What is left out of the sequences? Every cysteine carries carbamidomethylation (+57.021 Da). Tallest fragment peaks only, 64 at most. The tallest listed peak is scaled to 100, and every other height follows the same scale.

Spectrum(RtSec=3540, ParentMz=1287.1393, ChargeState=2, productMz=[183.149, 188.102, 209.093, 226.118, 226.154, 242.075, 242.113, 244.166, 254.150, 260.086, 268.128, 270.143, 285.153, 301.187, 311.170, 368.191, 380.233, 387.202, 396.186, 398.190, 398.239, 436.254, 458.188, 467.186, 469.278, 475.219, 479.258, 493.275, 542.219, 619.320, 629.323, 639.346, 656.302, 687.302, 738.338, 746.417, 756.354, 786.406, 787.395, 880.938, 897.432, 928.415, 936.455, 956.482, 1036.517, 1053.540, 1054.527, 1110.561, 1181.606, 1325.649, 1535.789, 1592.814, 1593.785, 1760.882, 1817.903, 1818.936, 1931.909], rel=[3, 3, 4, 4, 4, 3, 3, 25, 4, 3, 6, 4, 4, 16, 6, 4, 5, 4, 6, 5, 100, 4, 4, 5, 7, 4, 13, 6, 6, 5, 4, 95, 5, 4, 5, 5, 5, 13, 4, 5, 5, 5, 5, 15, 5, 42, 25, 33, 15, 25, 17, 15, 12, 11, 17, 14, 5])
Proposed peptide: GSDGSVGPVGPAGPIGSAGPP(ox)GFP(ox)GAPGPK (more likely than not, 75%) / something else (less likely, 25%)
Measured neutral mass: 2572.264 Da
Peak labels:
226.118,int GPA
226.154,y2-H2O
242.075,b3-H2O
242.113,int P(ox)GA
244.166,y2
254.150,int VGP
260.086,b3
268.128,int GPP(ox)
301.187,y3
311.170,int GPVG
396.186,int P(ox)GAPG
398.239,y4
436.254,int PAGPI
469.278,y5
479.258,int PVGPAG
493.275,int PAGPIG
542.219,b7-H2O
639.346,y7
738.338,b9-H2O
756.354,b9
786.406,y8
880.938,y20++
956.482,y10
1036.517,y11-NH3
1053.540,y11
1110.561,y12
1181.606,y13
1325.649,y15
1535.789,y17
1592.814,y18
1760.882,y20
1817.903,y21

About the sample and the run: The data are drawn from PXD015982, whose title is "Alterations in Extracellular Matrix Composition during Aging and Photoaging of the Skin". Sampled organism(s): Homo sapiens. The sample: material: skin, inner arm (sun-protected); extract: insoluble ECM fraction (CNBr digest). Proteolysis: trypsin. The instrument was LTQ Orbitrap Velos.